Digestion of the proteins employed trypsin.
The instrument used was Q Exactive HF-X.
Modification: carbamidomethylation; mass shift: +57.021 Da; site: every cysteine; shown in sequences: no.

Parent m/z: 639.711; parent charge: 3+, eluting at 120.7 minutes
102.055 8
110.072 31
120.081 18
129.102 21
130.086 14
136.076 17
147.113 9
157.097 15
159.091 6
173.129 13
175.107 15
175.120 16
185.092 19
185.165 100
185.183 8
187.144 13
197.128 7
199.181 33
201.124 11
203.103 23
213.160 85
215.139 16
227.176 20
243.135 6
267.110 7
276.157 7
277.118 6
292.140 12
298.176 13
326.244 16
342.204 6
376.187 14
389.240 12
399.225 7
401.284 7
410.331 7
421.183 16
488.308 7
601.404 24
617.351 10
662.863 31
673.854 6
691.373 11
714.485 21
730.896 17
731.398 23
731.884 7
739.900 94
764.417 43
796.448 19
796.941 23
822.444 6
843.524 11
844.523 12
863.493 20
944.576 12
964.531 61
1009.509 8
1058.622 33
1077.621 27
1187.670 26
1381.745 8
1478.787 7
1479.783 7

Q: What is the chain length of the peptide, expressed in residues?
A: 17 amino acid residues.

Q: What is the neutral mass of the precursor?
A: 1916.111 Da, the result of (m/z minus 1.00728) times 3.

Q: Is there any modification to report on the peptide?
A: No, there is none to report.

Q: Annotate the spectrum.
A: immonium E 102.055 | immonium H 110.072 | IS-CO internal 173.129 | y1 175.120 | a2 185.165 | LI-CO internal 199.181 | IS internal 201.124 | b2 213.160 | EI-CO internal 215.139 | LI internal 227.176 | EI internal 243.135 | HE internal 267.110 | PGH internal 292.140 | b3 326.244 | y3 401.284 | PGHE internal 421.183 | y5 601.404 | y11++ 662.863 | y12++ 691.373 | y6 714.485 | y13-H2O++ 730.896 | y13-NH3++ 731.398 | y13++ 739.900 | y14++ 796.448 | y7 843.524 | b16-NH3++ 863.493 | y8 944.576 | y9 1058.622 | y10 1187.670 | y12 1381.745 | y13 1478.787 | y13 M+1 1479.783

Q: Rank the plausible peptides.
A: VLILPGHENTEISILLR
Chance of being right: 99%

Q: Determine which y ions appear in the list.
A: y1, y3, y5, y6, y7, y8, y9, y10, y11, y12, y13 and y14.

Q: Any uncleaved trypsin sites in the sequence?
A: Missed cleavages: none.

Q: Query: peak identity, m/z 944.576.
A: The signal at m/z 944.576 is annotated y8: the last 8 residues (TEISILLR), charge 1+.